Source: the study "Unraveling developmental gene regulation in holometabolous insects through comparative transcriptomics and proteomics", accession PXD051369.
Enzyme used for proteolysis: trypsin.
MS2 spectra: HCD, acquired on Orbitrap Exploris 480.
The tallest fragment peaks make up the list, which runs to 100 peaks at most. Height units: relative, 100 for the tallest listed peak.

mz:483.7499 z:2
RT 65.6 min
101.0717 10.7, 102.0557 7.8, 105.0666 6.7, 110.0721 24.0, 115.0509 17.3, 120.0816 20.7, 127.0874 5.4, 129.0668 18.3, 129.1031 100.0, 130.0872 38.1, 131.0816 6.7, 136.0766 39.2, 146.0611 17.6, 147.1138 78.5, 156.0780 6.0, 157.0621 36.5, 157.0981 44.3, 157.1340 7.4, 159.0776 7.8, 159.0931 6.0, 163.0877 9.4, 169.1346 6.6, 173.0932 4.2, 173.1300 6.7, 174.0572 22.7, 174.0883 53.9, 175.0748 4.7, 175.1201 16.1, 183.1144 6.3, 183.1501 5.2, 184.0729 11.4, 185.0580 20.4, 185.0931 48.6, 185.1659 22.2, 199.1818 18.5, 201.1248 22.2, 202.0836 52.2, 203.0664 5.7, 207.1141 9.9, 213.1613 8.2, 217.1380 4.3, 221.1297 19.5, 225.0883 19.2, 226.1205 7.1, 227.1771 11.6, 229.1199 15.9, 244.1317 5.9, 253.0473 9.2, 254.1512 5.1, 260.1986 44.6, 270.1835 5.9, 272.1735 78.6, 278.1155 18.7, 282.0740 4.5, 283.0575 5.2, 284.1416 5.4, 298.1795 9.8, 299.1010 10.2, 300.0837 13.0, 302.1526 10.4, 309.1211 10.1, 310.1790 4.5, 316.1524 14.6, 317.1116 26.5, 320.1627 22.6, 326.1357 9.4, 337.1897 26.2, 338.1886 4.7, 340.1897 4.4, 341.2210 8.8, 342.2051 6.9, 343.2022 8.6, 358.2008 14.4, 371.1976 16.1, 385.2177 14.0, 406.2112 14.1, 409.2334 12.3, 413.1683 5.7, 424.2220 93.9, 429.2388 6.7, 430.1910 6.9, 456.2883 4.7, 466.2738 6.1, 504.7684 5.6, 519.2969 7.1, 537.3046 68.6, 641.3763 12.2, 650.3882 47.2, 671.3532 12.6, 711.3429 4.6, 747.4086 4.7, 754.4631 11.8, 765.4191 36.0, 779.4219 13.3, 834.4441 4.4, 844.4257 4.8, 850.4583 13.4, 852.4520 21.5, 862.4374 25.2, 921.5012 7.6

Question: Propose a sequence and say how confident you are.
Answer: NSDLISW[Trp->Kynurenin]K
Certainty: probable
Could also be: none close

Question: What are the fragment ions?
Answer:
ion	m/z
y1-H2O	129.10
y1-NH3	130.09
y1	147.11
imm(W)	159.09
a2	174.09
b2-H2O	184.07
b2-NH3	185.06
b2	202.08
b3-H2O	299.10
b3-NH3	300.08
internal SDL	316.15
b3	317.11
y2-NH3	320.16
y2	337.19
internal DLI	342.21
y3-H2O	406.21
b4-NH3	413.17
y3	424.22
internal SDLI	429.24
y4-H2O	519.30
y4	537.30
y5	650.39
y6-H2O	747.41
y6	765.42
y7-H2O	834.44
y7	852.45

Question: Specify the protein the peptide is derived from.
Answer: Low molecular mass lipoprotein PBMHPC-21 (P09337), residues 146 to 153; the same sequence is also encoded elsewhere (other genes: 1).

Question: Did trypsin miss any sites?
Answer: No missed sites.

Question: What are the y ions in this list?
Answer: y1, y2, y3, y4, y5, y6 and y7.

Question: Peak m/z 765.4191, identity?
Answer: You are looking at y6 at m/z 765.4191, which corresponds to the last 6 residues (DLISWK), charge 1+.